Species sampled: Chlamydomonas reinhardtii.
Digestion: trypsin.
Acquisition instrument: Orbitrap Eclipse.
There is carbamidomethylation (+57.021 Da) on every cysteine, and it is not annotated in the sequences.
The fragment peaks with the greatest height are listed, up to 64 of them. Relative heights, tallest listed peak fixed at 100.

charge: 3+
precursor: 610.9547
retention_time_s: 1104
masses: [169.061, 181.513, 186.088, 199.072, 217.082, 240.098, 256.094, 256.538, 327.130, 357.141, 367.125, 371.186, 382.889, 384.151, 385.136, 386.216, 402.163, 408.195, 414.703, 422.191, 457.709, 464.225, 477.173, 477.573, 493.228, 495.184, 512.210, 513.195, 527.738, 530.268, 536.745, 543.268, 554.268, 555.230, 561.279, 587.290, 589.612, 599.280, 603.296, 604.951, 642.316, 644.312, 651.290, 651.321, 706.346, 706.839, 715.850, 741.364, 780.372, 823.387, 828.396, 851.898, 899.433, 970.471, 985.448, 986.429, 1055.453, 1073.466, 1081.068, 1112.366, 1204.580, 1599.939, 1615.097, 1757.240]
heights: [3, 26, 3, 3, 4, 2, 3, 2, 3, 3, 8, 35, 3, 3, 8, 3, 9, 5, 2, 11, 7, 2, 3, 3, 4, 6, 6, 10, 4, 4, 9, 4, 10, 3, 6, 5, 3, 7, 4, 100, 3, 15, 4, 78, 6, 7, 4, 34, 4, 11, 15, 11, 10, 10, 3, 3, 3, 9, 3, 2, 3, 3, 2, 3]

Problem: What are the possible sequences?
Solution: QGSEQPPHAASPGGSGPGGR
Certainty: firm, 99%

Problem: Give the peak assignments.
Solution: 386.216 (y4) | 530.268 (y6) | 587.290 (y7) | 644.312 (y8) | 741.364 (y9) | 371.186 (y9^2+) | 828.396 (y10) | 414.703 (y10^2+) | 899.433 (y11) | 970.471 (y12) | 554.268 (y13^2+) | 1204.580 (y14) | 651.321 (y15^2+) | 823.387 (y18^2+) | 851.898 (y19^2+) | 186.088 (b2) | 402.163 (b4) | 642.316 (y15-18^2+) | 706.346 (y16-18^2+) | 706.839 (y16-17^2+) | 169.061 (b2-17) | 256.094 (b3-17) | 384.151 (b4-18) | 385.136 (b4-17) | 512.210 (b5-18) | 513.195 (b5-17) | 422.191 (b8-18^2+) | 457.709 (b9-18^2+) | 985.448 (b10-18) | 986.429 (b10-17) | 493.228 (b10-18^2+) | 1073.466 (b11-17) | 536.745 (b11-18^2+) | 604.951 (p-18^3+) | 199.072 (int. SE-18) | 217.082 (int. SE) | 464.225 (int. PHAAS) | 561.279 (int. PPHAAS)

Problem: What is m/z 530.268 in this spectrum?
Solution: m/z 530.268 corresponds to y6, i.e. the last 6 residues (SGPGGR), charge 1+.

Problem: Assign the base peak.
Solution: You are looking at p-18^3+ at m/z 604.951, which corresponds to the whole peptide after loss of water.

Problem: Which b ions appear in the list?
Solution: b2 and b4.